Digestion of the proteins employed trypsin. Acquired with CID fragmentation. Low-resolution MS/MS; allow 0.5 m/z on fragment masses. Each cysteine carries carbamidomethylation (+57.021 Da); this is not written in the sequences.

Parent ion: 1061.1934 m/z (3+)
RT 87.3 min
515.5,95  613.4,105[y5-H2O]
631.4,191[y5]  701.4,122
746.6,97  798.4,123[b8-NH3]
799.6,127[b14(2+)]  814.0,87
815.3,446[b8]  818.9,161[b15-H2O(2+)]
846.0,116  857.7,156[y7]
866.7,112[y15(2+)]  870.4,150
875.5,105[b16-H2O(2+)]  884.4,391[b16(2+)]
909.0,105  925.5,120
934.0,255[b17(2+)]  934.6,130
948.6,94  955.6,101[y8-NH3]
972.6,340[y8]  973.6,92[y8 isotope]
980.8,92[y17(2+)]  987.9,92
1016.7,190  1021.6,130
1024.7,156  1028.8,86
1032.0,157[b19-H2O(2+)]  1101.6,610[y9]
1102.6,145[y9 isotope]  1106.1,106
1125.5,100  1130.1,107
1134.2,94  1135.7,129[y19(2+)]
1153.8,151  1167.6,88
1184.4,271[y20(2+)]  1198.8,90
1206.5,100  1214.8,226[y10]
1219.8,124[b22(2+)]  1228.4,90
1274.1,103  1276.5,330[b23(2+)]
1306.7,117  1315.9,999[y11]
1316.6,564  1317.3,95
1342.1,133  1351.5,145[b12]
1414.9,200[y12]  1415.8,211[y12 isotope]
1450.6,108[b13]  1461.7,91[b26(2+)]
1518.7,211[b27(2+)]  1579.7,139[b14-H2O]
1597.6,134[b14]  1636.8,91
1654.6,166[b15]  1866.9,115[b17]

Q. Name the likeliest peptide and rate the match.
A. VNNEGEGDPFYEVM[Oxidation]GIVTLEDIIEEIIK (prob. 99%)

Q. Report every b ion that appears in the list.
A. b8, b12, b13, b14, b15, b16, b17, b22, b23, b26 and b27.

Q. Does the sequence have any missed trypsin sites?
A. No, none.

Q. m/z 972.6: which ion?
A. The ion observed at m/z 972.6 is y8. It represents the last 8 residues (DIIEEIIK), charge 1+.

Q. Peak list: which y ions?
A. y5, y7, y8, y9, y10, y11, y12, y15, y17, y19 and y20.